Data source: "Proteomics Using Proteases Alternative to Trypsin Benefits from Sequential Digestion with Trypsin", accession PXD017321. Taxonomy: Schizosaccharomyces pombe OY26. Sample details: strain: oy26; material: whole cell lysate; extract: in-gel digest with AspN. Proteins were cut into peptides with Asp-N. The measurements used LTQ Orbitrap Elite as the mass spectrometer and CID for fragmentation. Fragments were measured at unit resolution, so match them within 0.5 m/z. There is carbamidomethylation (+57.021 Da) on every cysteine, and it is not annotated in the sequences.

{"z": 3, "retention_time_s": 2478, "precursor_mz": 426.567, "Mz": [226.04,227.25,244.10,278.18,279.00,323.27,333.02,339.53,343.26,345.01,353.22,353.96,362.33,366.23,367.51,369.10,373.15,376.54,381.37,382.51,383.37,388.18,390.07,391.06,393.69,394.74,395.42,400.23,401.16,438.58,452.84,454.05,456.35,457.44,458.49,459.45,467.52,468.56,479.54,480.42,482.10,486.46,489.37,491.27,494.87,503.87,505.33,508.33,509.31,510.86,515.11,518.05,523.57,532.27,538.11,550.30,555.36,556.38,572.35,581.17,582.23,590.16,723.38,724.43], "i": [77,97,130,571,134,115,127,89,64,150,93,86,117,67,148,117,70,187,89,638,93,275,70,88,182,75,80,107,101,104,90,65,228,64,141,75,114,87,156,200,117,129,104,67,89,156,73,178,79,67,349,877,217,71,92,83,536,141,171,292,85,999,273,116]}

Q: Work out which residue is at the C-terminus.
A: Valine (V).

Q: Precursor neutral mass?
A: The expression (m/z − 1.00728) × 3 evaluates to 1276.679 Da.

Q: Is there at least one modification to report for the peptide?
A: None.

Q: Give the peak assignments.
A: y5 555.36 | y5++ 278.18 | y8++ +KIH 467.52 | y9++ +T 518.05 | b2 +DQ 244.10 | b6 723.38 | b6++ 362.33 | b9++ +PPK 523.57 | y5 isotope 556.38 | b6 isotope 724.43

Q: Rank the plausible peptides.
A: DQTKIHPPKDV
Estimated probability: 99%

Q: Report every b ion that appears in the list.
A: b2, b6 and b9.

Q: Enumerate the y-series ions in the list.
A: y5, y8 and y9.

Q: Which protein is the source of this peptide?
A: Probable ketol-acid reductoisomerase, mitochondrial (ilv5, P78827), residues 186 to 196.

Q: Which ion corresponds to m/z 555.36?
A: The signal at m/z 555.36 is annotated y5: the last 5 residues (PPKDV), charge 1+.